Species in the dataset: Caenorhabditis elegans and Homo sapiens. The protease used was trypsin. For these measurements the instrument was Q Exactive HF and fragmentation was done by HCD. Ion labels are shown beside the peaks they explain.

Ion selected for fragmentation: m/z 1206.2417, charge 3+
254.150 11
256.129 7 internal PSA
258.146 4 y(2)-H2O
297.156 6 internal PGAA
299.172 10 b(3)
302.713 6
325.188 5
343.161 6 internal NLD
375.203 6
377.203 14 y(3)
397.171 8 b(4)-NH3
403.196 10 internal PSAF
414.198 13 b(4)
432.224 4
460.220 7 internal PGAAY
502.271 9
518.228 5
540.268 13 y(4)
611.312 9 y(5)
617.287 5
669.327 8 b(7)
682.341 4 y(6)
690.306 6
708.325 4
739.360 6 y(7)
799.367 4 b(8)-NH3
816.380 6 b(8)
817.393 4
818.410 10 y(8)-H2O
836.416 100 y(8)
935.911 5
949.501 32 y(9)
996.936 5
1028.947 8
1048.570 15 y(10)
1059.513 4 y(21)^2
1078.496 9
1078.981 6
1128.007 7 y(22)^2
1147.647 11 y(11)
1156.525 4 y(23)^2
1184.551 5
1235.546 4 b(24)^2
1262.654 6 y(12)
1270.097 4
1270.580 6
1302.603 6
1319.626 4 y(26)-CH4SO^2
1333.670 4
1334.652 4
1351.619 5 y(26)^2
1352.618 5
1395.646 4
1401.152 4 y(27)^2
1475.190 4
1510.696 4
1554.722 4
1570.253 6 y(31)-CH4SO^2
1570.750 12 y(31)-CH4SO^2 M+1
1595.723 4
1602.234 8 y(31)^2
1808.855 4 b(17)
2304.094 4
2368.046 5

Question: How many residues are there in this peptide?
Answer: The peptide is 35 residues long.

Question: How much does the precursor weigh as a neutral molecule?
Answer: 3615.703 Da, i.e. (m/z − 1.00728) × 3.

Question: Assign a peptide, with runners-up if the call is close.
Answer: ANLDPSAFVVYQGHHGDAGAEM[+15.9949]ADVVLPGAAYTEK
Confidence: 0.98

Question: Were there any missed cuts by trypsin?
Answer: There are none.

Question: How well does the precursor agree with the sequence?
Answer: Using the theoretical m/z of 1206.2386, one obtains an error of +2.6 ppm.